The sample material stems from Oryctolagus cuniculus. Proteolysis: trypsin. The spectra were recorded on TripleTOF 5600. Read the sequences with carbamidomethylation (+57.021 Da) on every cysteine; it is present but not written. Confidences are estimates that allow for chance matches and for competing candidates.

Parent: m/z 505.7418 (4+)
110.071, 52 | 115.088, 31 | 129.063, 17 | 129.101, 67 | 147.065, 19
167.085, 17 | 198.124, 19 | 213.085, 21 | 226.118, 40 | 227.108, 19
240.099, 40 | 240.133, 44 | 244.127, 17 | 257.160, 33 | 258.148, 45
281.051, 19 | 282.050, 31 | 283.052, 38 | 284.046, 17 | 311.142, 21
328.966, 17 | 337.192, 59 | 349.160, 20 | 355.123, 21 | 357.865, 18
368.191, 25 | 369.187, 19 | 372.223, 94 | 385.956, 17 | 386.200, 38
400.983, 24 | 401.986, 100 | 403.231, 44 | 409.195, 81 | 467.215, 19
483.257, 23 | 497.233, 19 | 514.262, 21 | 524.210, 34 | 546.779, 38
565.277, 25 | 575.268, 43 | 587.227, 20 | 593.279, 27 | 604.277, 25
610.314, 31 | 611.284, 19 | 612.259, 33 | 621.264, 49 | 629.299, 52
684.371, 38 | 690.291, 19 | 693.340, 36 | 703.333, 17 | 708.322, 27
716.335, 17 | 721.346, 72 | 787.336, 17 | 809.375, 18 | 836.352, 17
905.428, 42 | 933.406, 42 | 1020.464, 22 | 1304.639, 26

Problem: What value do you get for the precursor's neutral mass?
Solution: Using (m/z − 1.00728) × 4, the mass is 2018.938 Da.

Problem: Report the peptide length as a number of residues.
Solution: Residue count: 17.

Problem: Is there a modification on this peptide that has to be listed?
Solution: No, none to report.

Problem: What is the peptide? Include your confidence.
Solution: KEQQDSPDHRDPSQPQK
Chance of being right: 99%
Could also be: none found

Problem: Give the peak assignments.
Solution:
mz,ion
372.223,y_3
684.371,y_6
546.779,y_9++
1304.639,y_11
258.148,b_2
386.200,b_3
514.262,b_4
629.299,b_5
611.284,b_10++
129.101,y_1-H2O
257.160,y_2-H2O
483.257,y_4-NH3
809.375,y_14-NH3++
240.133,b_2-H2O
368.191,b_3-H2O
497.233,b_4-NH3
612.259,b_5-NH3
708.322,b_12-H2O++
369.187,int. RDP
409.195,int. DHR
110.071,Imm-H

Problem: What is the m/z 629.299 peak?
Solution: m/z: 629.299 | Ion: b_5 | Description: the first 5 residues (KEQQD), charge 1+

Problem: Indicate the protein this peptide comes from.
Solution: Serpin family F member 2 (SERPINF2, G1SCK4), residues 487 to 503; it is shared, with other genes numbering 1.